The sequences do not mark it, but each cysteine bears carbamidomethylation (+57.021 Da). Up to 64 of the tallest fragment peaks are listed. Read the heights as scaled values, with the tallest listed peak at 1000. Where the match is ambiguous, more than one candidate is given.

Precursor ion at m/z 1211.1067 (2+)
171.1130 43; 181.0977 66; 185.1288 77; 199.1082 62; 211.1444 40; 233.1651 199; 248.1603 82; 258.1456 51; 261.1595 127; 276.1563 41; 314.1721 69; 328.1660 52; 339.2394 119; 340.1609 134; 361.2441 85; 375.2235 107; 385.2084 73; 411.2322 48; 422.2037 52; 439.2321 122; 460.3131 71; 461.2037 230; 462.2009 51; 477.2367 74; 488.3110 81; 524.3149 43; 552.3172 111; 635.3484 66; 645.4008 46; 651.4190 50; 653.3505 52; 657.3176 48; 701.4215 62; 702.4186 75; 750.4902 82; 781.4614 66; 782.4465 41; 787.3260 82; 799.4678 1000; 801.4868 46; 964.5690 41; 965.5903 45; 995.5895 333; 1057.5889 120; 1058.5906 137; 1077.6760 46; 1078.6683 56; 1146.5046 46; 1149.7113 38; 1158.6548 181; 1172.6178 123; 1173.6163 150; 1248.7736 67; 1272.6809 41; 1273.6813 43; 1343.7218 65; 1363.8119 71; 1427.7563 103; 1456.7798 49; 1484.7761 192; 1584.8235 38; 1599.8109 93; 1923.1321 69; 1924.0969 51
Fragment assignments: y(2) +TK at 248.1603, y(3) +L at 361.2441, y(4) +V at 460.3131, y(6) +GQ at 645.4008, y(7) +G at 702.4186, y(8) +P at 799.4678, y(10) +PV at 995.5895, y(11) +Y at 1158.6548, y(12) +D at 1273.6813, y(14) +PG at 1427.7563, y(15) +G at 1484.7761, y(16) +D at 1599.8109, b(2) +FL at 261.1595, b(4) +TD at 477.2367, y(8)-H2O at 781.4614, y(8)-NH3 at 782.4465, b(6)-H2O at 657.3176, a(2) at 233.1651, internal-PT-CO at 171.1130, internal-PT-H2O at 181.0977, internal-PT at 199.1082, internal-PGGQ at 340.1609, internal-PGGQV at 439.2321, internal-DPTF at 461.2037, internal-PGGQVL at 552.3172
Shortlist:
  FLTDPTFDGPGDYPVPGGQVLTK, 0.99
Mods: none
Molecular formula: C112H165N25O35
Theoretical neutral mass: 2420.1900 Da
Precursor error: +3.7 ppm
Bonds covered: 14 of 22
Precursor neutral mass: 2420.199 Da

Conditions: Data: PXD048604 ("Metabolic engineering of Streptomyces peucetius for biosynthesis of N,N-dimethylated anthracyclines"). The sample is from Streptomyces peucetius subsp. caesius. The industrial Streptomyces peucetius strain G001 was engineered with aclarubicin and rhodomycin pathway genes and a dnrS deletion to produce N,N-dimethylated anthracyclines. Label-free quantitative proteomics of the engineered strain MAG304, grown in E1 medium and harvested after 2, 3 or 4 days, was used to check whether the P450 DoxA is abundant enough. Biomass lysed in SDS buffer, chloroform-methanol precipitation, RapiGest, DTT/iodoacetamide, trypsin digestion, StageTip C18 desalting; nanoLC (HSS T3 C18) on Q Exactive HF, positive DDA, MaxQuant LFQ. The protease here was trypsin. Instrument: Q Exactive HF; fragmentation: HCD.